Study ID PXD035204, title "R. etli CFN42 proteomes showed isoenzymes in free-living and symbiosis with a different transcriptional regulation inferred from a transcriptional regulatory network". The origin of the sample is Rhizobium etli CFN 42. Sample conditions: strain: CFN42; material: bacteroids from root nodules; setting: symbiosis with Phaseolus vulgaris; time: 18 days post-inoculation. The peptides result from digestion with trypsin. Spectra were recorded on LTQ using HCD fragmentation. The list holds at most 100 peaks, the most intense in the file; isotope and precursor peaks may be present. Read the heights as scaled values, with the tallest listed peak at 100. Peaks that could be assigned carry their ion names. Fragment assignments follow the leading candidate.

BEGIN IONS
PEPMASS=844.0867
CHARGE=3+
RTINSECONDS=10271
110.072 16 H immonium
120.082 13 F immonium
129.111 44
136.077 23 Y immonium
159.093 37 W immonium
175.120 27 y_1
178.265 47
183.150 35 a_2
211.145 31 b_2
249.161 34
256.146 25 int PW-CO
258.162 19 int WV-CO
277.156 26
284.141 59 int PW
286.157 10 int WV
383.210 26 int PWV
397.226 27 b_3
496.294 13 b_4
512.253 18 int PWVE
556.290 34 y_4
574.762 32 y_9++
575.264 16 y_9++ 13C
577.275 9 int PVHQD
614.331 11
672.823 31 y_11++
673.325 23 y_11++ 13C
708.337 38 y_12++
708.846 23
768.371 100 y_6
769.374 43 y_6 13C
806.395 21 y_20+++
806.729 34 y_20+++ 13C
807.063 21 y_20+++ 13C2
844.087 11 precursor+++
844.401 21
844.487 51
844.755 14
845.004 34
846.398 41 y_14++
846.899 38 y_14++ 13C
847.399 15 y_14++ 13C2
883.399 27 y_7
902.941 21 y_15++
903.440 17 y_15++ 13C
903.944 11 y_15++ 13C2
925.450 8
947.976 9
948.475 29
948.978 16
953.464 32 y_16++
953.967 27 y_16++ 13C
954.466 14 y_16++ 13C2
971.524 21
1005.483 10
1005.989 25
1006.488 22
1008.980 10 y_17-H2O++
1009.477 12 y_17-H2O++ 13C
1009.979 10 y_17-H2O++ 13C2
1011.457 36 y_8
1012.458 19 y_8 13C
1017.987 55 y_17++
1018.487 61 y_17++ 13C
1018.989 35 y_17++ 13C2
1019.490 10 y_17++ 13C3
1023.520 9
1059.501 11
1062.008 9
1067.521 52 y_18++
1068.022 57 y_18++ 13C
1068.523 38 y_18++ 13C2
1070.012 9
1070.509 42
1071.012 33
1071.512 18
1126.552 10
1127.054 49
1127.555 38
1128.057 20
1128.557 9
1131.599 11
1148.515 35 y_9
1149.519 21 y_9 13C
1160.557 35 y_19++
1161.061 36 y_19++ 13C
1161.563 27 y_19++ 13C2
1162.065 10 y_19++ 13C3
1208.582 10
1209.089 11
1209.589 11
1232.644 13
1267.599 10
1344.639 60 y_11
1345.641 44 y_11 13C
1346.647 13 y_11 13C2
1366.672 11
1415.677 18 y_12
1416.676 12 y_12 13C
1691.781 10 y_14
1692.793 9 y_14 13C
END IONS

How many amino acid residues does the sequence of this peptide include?
Peptide length = 21 residues.

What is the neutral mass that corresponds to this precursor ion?
With 1.00728 as the proton mass, (m/z − 1.00728) × 3 = 2529.238 Da.

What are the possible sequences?
LPWVETIFEAPVHQDPDFYAR
Chance of being right: 99%